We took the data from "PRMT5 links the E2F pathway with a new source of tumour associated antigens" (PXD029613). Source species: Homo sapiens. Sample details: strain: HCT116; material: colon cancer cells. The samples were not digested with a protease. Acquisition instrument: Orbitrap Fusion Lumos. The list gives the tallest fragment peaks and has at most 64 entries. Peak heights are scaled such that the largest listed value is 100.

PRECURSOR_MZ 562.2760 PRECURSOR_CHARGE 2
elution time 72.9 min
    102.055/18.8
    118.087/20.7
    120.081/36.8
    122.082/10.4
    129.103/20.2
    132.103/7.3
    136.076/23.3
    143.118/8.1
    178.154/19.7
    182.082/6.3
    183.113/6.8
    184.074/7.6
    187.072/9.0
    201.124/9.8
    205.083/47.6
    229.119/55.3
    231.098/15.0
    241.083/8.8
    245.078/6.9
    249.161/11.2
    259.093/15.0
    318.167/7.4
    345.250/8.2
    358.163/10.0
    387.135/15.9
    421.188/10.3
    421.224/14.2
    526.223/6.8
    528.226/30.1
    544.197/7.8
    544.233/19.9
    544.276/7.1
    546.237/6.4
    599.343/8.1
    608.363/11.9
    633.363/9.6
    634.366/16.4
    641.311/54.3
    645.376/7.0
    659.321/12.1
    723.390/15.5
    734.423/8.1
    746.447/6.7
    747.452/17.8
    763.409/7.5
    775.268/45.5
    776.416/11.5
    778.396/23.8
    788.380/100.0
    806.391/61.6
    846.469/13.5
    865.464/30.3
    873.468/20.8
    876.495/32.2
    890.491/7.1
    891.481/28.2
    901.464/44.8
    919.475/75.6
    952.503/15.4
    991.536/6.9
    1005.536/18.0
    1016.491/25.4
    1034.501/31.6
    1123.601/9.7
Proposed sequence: EEMRLFLDA
Certainty: very high, 99%
PTMs: none | Formula: C49H78N12O16S | Calculated monoisotopic mass: 1122.5379 Da | Matched intensity: 59% | Backbone bonds with an ion: 7 of 8 | Species: Homo sapiens | Order not shown by the fragments: none
Labelled peaks:
    102.055/18.8 a1+
    118.087/20.7 n/a
    120.081/36.8 imm F
    122.082/10.4 n/a
    129.103/20.2 n/a
    132.103/7.3 n/a
    136.076/23.3 n/a
    143.118/8.1 n/a
    178.154/19.7 n/a
    182.082/6.3 n/a
    183.113/6.8 n/a
    184.074/7.6 n/a
    187.072/9.0 y2-H2O+
    201.124/9.8 LD-CO internal
    205.083/47.6 y2+
    229.119/55.3 LD internal
    231.098/15.0 a2+
    241.083/8.8 b2-H2O+
    245.078/6.9 n/a
    249.161/11.2 n/a
    259.093/15.0 b2+
    318.167/7.4 y3+
    345.250/8.2 n/a
    358.163/10.0 n/a
    387.135/15.9 n/a
    421.188/10.3 n/a
    421.224/14.2 n/a
    526.223/6.8 n/a
    528.226/30.1 b4-H2O+
    544.197/7.8 n/a
    544.233/19.9 n/a
    544.276/7.1 n/a
    546.237/6.4 b4+
    599.343/8.1 n/a
    608.363/11.9 n/a
    633.363/9.6 n/a
    634.366/16.4 n/a
    641.311/54.3 b5-H2O+
    645.376/7.0 n/a
    659.321/12.1 b5+
    723.390/15.5 n/a
    734.423/8.1 y6+
    746.447/6.7 n/a
    747.452/17.8 n/a
    763.409/7.5 n/a
    775.268/45.5 n/a
    776.416/11.5 n/a
    778.396/23.8 a6+
    788.380/100.0 b6-H2O+
    806.391/61.6 b6+
    846.469/13.5 n/a
    865.464/30.3 y7+
    873.468/20.8 n/a
    876.495/32.2 n/a
    890.491/7.1 n/a
    891.481/28.2 a7+
    901.464/44.8 b7-H2O+
    919.475/75.6 b7+
    952.503/15.4 n/a
    991.536/6.9 n/a
    1005.536/18.0 n/a
    1016.491/25.4 b8-H2O+
    1034.501/31.6 b8+
    1123.601/9.7 n/a